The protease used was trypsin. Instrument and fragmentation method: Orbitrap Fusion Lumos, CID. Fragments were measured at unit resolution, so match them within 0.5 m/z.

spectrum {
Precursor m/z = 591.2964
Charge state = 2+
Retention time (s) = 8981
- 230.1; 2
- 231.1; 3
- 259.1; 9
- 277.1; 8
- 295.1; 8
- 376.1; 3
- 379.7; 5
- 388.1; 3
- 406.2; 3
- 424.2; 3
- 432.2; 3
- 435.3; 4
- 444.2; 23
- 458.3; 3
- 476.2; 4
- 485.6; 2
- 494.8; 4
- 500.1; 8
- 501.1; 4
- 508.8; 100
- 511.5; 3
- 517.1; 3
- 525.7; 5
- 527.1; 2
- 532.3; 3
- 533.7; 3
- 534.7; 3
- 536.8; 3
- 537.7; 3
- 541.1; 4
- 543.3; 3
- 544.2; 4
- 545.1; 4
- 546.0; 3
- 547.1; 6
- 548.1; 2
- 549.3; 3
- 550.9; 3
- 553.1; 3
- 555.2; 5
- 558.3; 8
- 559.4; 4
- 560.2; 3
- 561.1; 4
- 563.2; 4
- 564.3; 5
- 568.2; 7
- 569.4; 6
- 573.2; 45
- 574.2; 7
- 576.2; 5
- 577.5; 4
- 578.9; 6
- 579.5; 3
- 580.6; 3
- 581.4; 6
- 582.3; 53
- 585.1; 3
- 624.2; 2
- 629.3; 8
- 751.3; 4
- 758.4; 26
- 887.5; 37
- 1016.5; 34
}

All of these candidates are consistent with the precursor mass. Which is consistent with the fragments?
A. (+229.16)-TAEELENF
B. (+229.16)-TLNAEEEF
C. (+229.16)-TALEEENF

(+229.16)-TLNAEEEF (B). b and y ions matched: 1 for A, 10 for B and 1 for C.

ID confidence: confident, 99%
Labelled peaks:
- y2-H2O, 277.1
- y2, 295.1
- y3-H2O, 406.2
- y3, 424.2
- b2, 444.2
- y4, 553.1
- b3, 558.3
- prec-H2O²⁺, 582.3
- y5, 624.2
- b4, 629.3
- b5, 758.4
- b6, 887.5
- b7, 1016.5